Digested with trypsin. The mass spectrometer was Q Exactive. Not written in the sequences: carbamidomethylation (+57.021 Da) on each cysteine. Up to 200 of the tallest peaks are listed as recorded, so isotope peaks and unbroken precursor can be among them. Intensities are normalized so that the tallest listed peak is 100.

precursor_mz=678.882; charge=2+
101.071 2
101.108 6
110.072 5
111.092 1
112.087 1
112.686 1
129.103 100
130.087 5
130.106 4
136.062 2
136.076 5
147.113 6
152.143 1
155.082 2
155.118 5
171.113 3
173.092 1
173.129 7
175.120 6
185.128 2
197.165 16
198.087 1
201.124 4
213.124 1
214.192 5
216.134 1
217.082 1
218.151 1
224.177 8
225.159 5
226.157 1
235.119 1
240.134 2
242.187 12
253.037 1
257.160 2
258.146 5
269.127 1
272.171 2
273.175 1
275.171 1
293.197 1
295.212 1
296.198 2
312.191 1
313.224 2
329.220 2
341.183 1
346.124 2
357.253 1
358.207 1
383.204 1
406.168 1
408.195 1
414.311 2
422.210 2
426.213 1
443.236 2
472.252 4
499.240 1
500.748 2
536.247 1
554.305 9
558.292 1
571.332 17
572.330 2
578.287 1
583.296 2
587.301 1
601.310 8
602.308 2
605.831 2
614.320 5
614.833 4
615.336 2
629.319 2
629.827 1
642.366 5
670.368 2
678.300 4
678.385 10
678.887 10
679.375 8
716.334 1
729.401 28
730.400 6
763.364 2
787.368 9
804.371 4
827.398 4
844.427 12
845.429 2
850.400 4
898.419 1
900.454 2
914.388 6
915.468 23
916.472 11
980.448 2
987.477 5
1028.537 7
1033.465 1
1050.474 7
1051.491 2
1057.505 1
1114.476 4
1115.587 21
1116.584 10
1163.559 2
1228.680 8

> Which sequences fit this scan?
{"KLSIADSAPGNRK": "high, 99%"}

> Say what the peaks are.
{"101.108": "a1", "112.087": "Imm-R-NH3", "129.103": "y1-H2O", "130.087": "y1-NH3", "130.106": "y1-H2O isotope", "147.113": "y1", "155.082": "internal PG", "173.129": "internal LS-CO", "185.128": "internal IA", "201.124": "internal LS", "214.192": "a2", "224.177": "b2-H2O", "225.159": "b2-NH3", "242.187": "b2", "269.127": "internal PGN", "312.191": "b3-NH3", "329.220": "b3", "358.207": "b7²⁺", "554.305": "y5-NH3", "558.292": "y11²⁺", "571.332": "y5", "572.330": "y5 isotope", "605.831": "b12²⁺", "614.833": "y12²⁺", "615.336": "y12²⁺ isotope", "642.366": "y6", "670.368": "parent-NH3²⁺", "678.887": "parent²⁺", "729.401": "y7", "730.400": "y7 isotope", "827.398": "y8-NH3", "844.427": "y8", "845.429": "y8 isotope", "915.468": "y9", "916.472": "y9 isotope", "1028.537": "y10", "1115.587": "y11", "1116.584": "y11 isotope", "1228.680": "y12"}